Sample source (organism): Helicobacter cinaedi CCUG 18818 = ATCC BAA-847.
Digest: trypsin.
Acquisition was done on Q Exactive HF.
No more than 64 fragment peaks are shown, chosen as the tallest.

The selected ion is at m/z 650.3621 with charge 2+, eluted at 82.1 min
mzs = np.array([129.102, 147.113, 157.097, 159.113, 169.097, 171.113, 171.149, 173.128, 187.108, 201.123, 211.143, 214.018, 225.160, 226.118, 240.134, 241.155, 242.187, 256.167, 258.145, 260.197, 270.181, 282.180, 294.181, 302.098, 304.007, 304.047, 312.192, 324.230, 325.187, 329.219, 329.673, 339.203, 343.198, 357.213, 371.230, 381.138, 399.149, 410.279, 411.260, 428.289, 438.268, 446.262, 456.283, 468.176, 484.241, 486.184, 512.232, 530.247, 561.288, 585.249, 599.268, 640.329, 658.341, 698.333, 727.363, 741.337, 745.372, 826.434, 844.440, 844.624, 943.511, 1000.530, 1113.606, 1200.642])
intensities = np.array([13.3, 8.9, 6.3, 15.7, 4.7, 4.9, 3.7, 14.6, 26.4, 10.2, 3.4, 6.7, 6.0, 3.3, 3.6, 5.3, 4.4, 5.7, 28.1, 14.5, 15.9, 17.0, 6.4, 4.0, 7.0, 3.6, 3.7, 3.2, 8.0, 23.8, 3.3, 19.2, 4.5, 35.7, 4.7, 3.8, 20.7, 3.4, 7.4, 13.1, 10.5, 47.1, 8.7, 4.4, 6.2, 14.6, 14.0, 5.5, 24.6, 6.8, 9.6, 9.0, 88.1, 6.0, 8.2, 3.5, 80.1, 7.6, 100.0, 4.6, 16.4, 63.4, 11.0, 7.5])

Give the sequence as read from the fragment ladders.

Precursor at m/z 650.3621 and 2+, hence neutral mass 1298.710 Da.

y-ion series, C-terminus onward, starting at 19.018 (water plus a proton):
y1 147.113: +128.095 = K
y2 260.197: +113.084 = L/I
y 446.262: +186.065 = possibly W, or A + D, or E + G
y 561.288: +115.026 = a gap consistent with D
y 658.341: +97.053 = P
y 745.372: +87.031 = S
y 844.440: +99.068 = V
y 943.511: +99.071 = V
y 1000.530: +57.019 = G
y 1113.606: +113.076 = L/I
y 1200.642: +87.036 = S
Beyond the last y ion, up to the whole peptide (MH+): 99.07 = V

Reading from the N-terminal end, the b series starts at a proton (1.007):
b2 187.108: +186.101 = possibly S + V
b4 357.213: +170.105 = possibly A + V, or G + L/I
b5 456.283: +99.070 = V

These steps get as far as VSLGVVSP<gap 115.026><gap 186.065>LK, leaving the gaps open. L stands for leucine or isoleucine, which have the same mass.

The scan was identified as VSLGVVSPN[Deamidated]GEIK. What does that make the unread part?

- N[Deamidated]: calculated 115.027, observed 115.026
- GE: calculated 186.064, observed 186.065
Total: 1298.708 Da calculated, 1298.710 Da from the precursor.

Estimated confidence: 99%
Peak labels:
ion	m/z
y1	147.113
y2	260.197
y4	446.262
y5	561.288
y6	658.341
y6++	329.673
y7	745.372
y8	844.440
y9	943.511
y10	1000.530
y11	1113.606
y12	1200.642
b2	187.108
b4	357.213
b5	456.283
y1-H2O	129.102
y2-H2O	242.187
y3-H2O	371.230
y6-H2O	640.329
y7-H2O	727.363
y8-H2O	826.434
b2-H2O	169.097
b3-H2O	282.180
b4-H2O	339.203
b5-H2O	438.268
a2	159.113
a4	329.219
a5	428.289
GV internal	157.097
LG internal	171.113
SL-CO internal	173.128
SL internal	201.123
SLG-H2O internal	240.134
GVV internal	256.167
SLG internal	258.145
LGV internal	270.181
N[Deamidated]GE internal	302.098
GVVS internal	343.198
PN[Deamidated]GE internal	399.149
PN[Deamidated]GEI internal	512.232